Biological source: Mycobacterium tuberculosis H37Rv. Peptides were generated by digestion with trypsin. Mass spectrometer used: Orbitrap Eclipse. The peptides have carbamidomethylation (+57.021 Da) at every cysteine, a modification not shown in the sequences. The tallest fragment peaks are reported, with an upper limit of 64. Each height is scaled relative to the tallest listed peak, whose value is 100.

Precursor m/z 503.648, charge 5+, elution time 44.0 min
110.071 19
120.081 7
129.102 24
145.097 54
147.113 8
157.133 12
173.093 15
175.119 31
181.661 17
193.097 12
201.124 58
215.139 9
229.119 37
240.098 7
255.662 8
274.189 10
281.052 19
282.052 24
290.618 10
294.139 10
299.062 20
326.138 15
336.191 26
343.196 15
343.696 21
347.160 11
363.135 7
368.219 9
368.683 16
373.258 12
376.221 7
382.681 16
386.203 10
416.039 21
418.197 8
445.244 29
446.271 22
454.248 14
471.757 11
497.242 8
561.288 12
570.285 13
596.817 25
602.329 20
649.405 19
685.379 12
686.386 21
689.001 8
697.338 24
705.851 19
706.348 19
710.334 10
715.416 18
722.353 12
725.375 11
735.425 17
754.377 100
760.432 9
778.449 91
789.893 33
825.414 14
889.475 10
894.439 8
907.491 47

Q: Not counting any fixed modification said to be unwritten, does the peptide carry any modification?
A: Yes - oxidation on M7 and dioxidation on W12.

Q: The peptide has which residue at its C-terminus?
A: Arginine [R].

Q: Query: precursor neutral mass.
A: That works out to 2513.204 Da: (m/z − 1.00728) × 5.

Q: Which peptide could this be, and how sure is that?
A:
1) TAITHGM(ox)HAAPW(diox)ADDRPGAHVVR: fairly high

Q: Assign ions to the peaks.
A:
H immonium 110.071
a2 145.097
b2 173.093
y1 175.119
y4++ 255.662
y2 274.189
y9+++ 336.191
y7++ 368.219
y3 373.258
y8++ 446.271
y11++ 596.817
y12-NH3++ 697.338
y12++ 705.851
y12++ iso1 706.348
b7-H2O 710.334
y7 735.425
y13++ 754.377
y14++ 789.893
y15++ 825.414

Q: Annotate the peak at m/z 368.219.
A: mz=368.219; ion=y7++; description=the last 7 residues (PGAHVVR), charge 2+

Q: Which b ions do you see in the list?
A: b2.

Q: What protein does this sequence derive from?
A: Probable acyl-CoA dehydrogenase FadE8 (fadE8, I6X9J0), residues 92 to 114.

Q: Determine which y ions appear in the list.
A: y1, y2, y3, y4, y7, y8, y9, y11, y12, y13, y14 and y15.